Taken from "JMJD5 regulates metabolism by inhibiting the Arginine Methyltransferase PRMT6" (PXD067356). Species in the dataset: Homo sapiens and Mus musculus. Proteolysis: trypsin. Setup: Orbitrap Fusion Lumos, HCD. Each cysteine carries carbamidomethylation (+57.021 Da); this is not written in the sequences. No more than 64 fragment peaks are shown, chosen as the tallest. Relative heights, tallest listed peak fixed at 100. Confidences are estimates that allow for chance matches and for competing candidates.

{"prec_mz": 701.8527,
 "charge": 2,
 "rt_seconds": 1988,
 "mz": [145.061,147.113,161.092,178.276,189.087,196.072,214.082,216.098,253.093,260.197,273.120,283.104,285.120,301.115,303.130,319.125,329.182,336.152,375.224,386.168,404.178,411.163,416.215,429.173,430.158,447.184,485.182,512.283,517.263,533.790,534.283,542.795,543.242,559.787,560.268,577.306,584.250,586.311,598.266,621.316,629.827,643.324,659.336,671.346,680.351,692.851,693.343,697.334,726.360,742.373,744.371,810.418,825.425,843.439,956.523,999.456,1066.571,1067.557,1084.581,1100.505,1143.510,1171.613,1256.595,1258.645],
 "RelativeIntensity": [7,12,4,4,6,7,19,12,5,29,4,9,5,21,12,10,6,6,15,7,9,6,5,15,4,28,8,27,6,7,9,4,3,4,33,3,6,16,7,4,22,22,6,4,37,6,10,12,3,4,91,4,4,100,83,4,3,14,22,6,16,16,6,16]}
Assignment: [Carbamyl]-TSSQLVTMHDLK
Est. probability: 85%
Lower-ranked matches: other (prob. 15%)
Molecular formula: C58H99N17O21S
Monoisotopic mass: 1401.6922 Da
Bonds covered: 11 of 11
Protein: General transcription factor 3C polypeptide 5 (GTF3C5, Q9Y5Q8)
Precursor neutral mass: 1401.691 Da
Order not fixed by the main ion series: none
Peaks accounted for:
- 145.061: b1
- 147.113: y1
- 214.082: b2-H2O
- 216.098: internal SQ
- 253.093: internal HD
- 260.197: y2
- 285.120: internal SSQ-H2O
- 301.115: b3-H2O
- 303.130: internal SSQ
- 319.125: b3
- 329.182: internal SQL
- 375.224: y3
- 416.215: internal SSQL
- 429.173: b4-H2O
- 430.158: b4-NH3
- 447.184: b4
- 485.182: internal TMHD
- 512.283: y4
- 533.790: y9-H2O^2+
- 534.283: y9-NH3^2+
- 542.795: y9^2+
- 543.242: b5-NH3
- 560.268: b5
- 577.306: y10-H2O^2+
- 586.311: y10^2+
- 621.316: y11-NH3^2+
- 629.827: y11^2+
- 643.324: y5
- 659.336: b6
- 692.851: precursor-H2O^2+
- 693.343: precursor-NH3^2+
- 726.360: y6-H2O
- 742.373: b7-H2O
- 744.371: y6
- 825.425: y7-H2O
- 843.439: y7
- 956.523: y8
- 1066.571: y9-H2O
- 1067.557: y9-NH3
- 1084.581: y9
- 1143.510: b10
- 1171.613: y10
- 1256.595: b11
- 1258.645: y11